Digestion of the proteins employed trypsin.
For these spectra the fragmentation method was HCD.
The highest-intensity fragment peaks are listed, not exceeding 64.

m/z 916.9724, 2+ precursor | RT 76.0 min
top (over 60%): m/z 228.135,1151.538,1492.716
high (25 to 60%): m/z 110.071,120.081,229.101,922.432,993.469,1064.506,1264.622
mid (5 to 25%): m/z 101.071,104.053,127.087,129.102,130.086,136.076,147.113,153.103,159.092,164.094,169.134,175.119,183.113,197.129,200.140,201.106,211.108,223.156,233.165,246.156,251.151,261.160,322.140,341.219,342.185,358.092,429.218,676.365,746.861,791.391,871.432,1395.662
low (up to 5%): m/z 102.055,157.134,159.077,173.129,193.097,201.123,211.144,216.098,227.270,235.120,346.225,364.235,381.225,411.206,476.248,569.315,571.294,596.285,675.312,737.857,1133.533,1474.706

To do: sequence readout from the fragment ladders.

The precursor m/z of 916.9724 at charge 2+ translates to a neutral mass of 1831.930 Da.

y ions in order from the C-terminus, measured from water plus a proton (19.018):
y1 175.119: +156.101 = R
y2 246.156: +71.037 = A
y4 476.248: +230.092 = a gap, perhaps E + T, or M + V
y6 676.365: +200.117 = a gap, perhaps L/I + S, or T + V
y7 791.391: +115.026 = D
y8 922.432: +131.041 = M
y9 993.469: +71.037 = A
y10 1064.506: +71.037 = A
y11 1151.538: +87.032 = S
y12 1264.622: +113.084 = L/I
y13 1395.662: +131.040 = M
y14 1492.716: +97.054 = P
Step from the last y ion to MH+: 340.22 = a gap, left open

The b ions, taken from the N-terminus, build up from a proton (1.007):
b2 228.135: +227.128 = a gap, perhaps A + R, or L/I + N, or Q + V
b3 341.219: +113.084 = L/I
b5 569.315: +228.096 = a gap, perhaps D + L/I, or E + V, or M + P, or N + N

Sequence with mass gaps: <gap 227.128>LPMLSAAMD<gap 200.117><gap 230.092>AR. L is written for L/I.

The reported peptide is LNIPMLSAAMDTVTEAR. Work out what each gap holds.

227.128 = LN (calculated 227.127)
200.117 = TV (calculated 200.116)
230.092 = TE (calculated 230.090)
The peptide's calculated mass is 1831.917 Da.

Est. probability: 99%
Fragment ions: 1492.72 (y14); 228.14 (b2); 1151.54 (y11); 1264.62 (y12); 993.47 (y9); 1064.51 (y10); 229.10 (int PM); 922.43 (y8); 676.37 (y6); 201.11 (int PM-CO); 1395.66 (y13); 342.19 (int IPM); 791.39 (y7); 746.86 (y14++); 211.11 (b2-NH3); 246.16 (y2); 175.12 (y1); 200.14 (a2); 429.22 (int PMLS); 183.11 (int LS-H2O); 341.22 (b3); 104.05 (immonium M); 476.25 (y4); 201.12 (int LS); 571.29 (int PMLSAA); 102.06 (immonium E); 211.14 (int IP); 569.32 (b5); 1474.71 (y14-H2O); 173.13 (int LS-CO); 737.86 (y14-H2O++); 1133.53 (y11-H2O); 159.08 (int SA)